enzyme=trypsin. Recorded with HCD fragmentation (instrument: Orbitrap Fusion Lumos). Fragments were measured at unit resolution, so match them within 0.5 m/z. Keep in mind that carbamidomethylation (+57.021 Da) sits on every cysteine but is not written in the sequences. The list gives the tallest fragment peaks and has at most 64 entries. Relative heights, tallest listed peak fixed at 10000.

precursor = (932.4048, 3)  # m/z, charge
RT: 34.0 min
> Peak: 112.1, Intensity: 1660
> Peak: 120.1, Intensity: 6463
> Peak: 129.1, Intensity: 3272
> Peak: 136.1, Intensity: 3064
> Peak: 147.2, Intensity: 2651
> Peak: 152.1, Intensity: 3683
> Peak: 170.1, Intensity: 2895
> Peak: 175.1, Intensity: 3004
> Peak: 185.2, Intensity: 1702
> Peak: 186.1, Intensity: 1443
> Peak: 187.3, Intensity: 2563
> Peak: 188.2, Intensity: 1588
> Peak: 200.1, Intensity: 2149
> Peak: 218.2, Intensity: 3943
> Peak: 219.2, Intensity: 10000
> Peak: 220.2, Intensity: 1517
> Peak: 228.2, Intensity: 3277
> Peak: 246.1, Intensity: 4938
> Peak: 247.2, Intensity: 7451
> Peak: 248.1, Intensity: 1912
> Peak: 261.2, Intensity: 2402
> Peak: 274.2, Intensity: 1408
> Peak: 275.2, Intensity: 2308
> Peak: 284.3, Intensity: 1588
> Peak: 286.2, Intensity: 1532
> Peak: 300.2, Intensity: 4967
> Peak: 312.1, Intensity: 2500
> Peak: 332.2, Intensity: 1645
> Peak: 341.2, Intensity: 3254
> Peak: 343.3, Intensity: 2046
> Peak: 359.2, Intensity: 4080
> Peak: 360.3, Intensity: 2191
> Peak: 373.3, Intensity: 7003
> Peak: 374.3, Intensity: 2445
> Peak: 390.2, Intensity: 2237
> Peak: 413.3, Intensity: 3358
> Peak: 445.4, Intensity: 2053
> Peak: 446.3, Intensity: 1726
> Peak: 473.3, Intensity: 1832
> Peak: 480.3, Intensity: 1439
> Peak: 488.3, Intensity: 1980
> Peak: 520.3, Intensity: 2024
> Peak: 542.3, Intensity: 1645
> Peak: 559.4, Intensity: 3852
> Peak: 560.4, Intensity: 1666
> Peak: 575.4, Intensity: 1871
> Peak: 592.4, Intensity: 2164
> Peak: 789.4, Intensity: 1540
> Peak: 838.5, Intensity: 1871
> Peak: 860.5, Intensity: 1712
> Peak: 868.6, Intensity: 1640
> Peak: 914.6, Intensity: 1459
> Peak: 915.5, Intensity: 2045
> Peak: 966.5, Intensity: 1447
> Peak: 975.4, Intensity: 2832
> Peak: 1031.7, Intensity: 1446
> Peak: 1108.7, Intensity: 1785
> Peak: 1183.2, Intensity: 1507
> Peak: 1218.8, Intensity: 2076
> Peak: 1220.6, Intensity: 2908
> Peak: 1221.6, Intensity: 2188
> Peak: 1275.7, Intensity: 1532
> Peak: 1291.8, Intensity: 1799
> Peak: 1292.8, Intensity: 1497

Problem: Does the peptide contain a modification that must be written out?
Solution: No, none to report.

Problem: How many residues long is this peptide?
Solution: Number of residues: 24.

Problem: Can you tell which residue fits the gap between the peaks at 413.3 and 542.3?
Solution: The residue matching the gap of 129.0 is glutamate (E), residue mass 129.0.

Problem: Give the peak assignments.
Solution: [(175.1, "y1"), (312.1, "y2"), (413.3, "y3"), (542.3, "y4"), (789.4, "y6"), (860.5, "y7"), (1220.6, "y10"), (838.5, "y14++"), (559.4, "y14+++"), (1031.7, "y17++"), (1218.8, "y21++"), (247.2, "b2"), (868.6, "b15++"), (219.2, "a2"), (332.2, "a3"), (1183.2, "y20++ or b21-H2O++"), (120.1, "imm. F"), (1221.6, "y10 isotope")]

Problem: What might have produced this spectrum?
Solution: FVIADSTLCIGCHTCEAACSETHR, confident, 99%

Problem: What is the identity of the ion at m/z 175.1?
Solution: The signal at m/z 175.1 corresponds to y1, namely the last residue (R), charge 1+.

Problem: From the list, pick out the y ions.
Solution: y1, y2, y3, y4, y6, y7, y10, y14, y17 and y21.

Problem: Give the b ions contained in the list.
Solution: b2 and b15.

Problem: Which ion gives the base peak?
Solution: m/z: 219.2 | Ion: a2 | Description: the first 2 residues (FV), charge 1+, minus CO